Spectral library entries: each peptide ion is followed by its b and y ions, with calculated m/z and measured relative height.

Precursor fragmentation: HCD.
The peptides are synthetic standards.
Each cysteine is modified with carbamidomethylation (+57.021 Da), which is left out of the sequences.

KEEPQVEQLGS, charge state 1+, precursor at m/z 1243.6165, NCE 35
163.0713; 4 "y2"
258.1448; 14 "b2"
276.1554; 4 "y3"
387.1874; 49 "b3"
404.2140; 8 "y4"
533.2566; 3 "y5"
612.2988; 52 "b5"
632.3250; 4 "y6"
711.3672; 100 "b6"
760.3835; 2 "y7"
840.4098; 76 "b7"
857.4363; 89 "y8"
968.4683; 44 "b8"
986.4789; 3 "y9"
1081.5524; 48 "b9"
1138.5739; 13 "b10"

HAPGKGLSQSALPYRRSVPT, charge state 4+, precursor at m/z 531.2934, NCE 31
209.1033; 56 "b2"
217.1183; 8 "y2"
331.1927; 5 "b7^2"
363.1775; 5 "b4"
580.3328; 5 "y10^2"
587.3320; 5 "y16^3"
606.3391; 5 "y17^3"
623.8488; 23 "y11^2"
638.6901; 100 "y18^3"
662.3691; 23 "y19^3"
687.8781; 15 "y12^2"
731.3940; 38 "y13^2"
787.9361; 5 "y14^2"
816.4468; 21 "y15^2"
909.0051; 5 "y17^2"

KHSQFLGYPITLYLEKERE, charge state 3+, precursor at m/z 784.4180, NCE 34
148.0604; 39 "y1"
241.1295; 4 "b4^2"
266.1612; 24 "b2"
304.1616; 25 "y2"
402.2165; 9 "y6^2"
433.2041; 19 "y3"
481.2518; 35 "b4"
483.7482; 25 "y7^2"
529.7745; 27 "b9^2"
540.2902; 9 "y8^2"
561.2991; 53 "y4"
586.3166; 8 "b10^2"
590.8140; 18 "y9^2"
628.3202; 24 "b5"
636.8404; 14 "b11^2"
647.3561; 8 "y10^2"
690.3417; 66 "y5"
695.8824; 24 "y11^2"
741.4042; 18 "b6"
777.4141; 5 "y12^2"
798.4257; 28 "b7"
803.4258; 95 "y6"
961.4890; 90 "b8"
966.4891; 100 "y7"
1079.5731; 53 "y8"
1171.6259; 9 "b10"
1180.6208; 76 "y9"
1293.7048; 14 "y10"
1390.7577; 28 "y11"

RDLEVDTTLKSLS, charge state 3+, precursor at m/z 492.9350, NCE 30
106.0499; 38 "y1"
219.1339; 7 "y2"
272.1353; 4 "b2"
375.2238; 4 "y7^2"
385.2194; 20 "b3"
434.2609; 20 "y4"
514.2620; 100 "b4"
547.3450; 27 "y5"
603.3348; 4 "y11^2"
613.3304; 36 "b5"
629.8355; 13 "b11^2"
648.3926; 16 "y6"
686.3776; 7 "b12^2"
728.3574; 44 "b6"
749.4404; 8 "y7"
829.4050; 7 "b7"
864.4673; 9 "y8"
1043.5367; 8 "b9"

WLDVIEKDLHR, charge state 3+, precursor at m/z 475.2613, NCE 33
156.5926; 2 "y2^2"
175.1190; 44 "y1"
213.1346; 11 "y3^2"
270.6481; 3 "y4^2"
300.1707; 8 "b2"
312.1779; 26 "y2"
334.6956; 16 "y5^2"
399.2169; 17 "y6^2"
415.1976; 2 "b3"
425.2619; 51 "y3"
455.7589; 65 "y7^2"
505.2931; 45 "y8^2"
540.2889; 66 "y4"
556.8030; 12 "b9^2"
562.8066; 86 "y9^2"
619.3486; 87 "y10^2"
668.3839; 66 "y5"
797.4265; 100 "y6"
910.5105; 49 "y7"
1009.5789; 3 "y8"

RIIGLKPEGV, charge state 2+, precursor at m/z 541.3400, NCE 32
118.0863; 2 "y1"
175.1077; 2 "y2"
270.1924; 2 "b2"
304.1503; 3 "y3"
383.2765; 3 "b3"
389.7685; 14 "b7^2"
401.2031; 53 "y4"
440.2980; 7 "b4"
454.2898; 20 "b8^2"
482.8005; 7 "b9^2"
529.2980; 6 "y5"
553.3820; 27 "b5"
681.4770; 100 "b6"
699.4036; 1 "y7"
812.4876; 2 "y8"
907.5724; 2 "b8"
925.5717; 2 "y9"

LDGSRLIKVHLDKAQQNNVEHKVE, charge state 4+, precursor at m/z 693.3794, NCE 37
148.0604; 57 "y1"
229.1183; 27 "b2"
247.1288; 40 "y2"
256.6450; 6 "y4^2"
286.1397; 3 "b3"
366.1842; 26 "y9^3"
375.2238; 67 "y3"
491.8058; 22 "b9^2"
512.2827; 41 "y4"
529.2729; 20 "b5"
558.9932; 9 "b15^3"
560.3353; 100 "b10^2"
596.9711; 7 "y15^3"
601.6794; 9 "b16^3"
616.8773; 29 "b11^2"
639.6937; 10 "b17^3"
641.3253; 30 "y5"
642.3569; 33 "b6"
674.3908; 52 "b12^2"
677.7080; 10 "b18^3"
710.7308; 6 "b19^3"
712.3680; 5 "y12^2"
738.4383; 26 "b13^2"
740.3937; 21 "y6"
755.4410; 51 "b7"
773.9568; 22 "b14^2"
799.4313; 16 "b21^3"
837.9861; 18 "b15^2"
854.4366; 14 "y7"
883.5359; 70 "b8"
886.4755; 11 "y23^3"
894.9530; 9 "y15^2"
902.0154; 14 "b16^2"
959.0369; 11 "b17^2"
968.4796; 10 "y8"
982.6044; 36 "b9"
1008.5347; 6 "y17^2"
1119.6633; 18 "b10"
1121.6188; 8 "y19^2"
1130.1139; 8 "b20^2"
1232.7473; 7 "b11"
1347.7743; 11 "b12"

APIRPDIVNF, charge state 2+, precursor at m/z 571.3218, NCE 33
166.0863; 41 "y1"
169.0972; 6 "b2"
280.1292; 34 "y2"
325.6847; 15 "b6^2"
379.1976; 3 "y3"
382.2267; 8 "b7^2"
431.7609; 9 "b8^2"
438.2823; 14 "b4"
488.7823; 4 "b9^2"
492.2816; 2 "y4"
650.3621; 80 "b6"
763.4461; 100 "b7"
860.4625; 3 "y7"
862.5145; 78 "b8"
973.5466; 4 "y8"
976.5574; 24 "b9"
1070.5994; 1 "y9"

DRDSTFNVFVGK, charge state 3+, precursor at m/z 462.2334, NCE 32
147.1128; 35 "y1"
204.1343; 89 "y2"
225.6392; 3 "y4^2"
272.1353; 6 "b2"
303.2027; 58 "y3"
387.1623; 18 "b3"
418.6803; 2 "b7^2"
450.2711; 63 "y4"
474.1943; 22 "b4"
549.3395; 23 "y5"
575.2420; 100 "b5"
663.3824; 32 "y6"
722.3104; 36 "b6"
810.4509; 3 "y7"
836.3533; 50 "b7"
935.4218; 5 "b8"

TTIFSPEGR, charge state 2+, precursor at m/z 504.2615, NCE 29
203.1026; 25 "b2"
229.6215; 2 "y4^2"
232.1404; 7 "y2"
273.1375; 2 "y5^2"
316.1867; 5 "b3"
403.2138; 2 "y7^2"
458.2358; 26 "y4"
545.2678; 51 "y5"
692.3362; 100 "y6"
805.4203; 48 "y7"
906.4680; 2 "y8"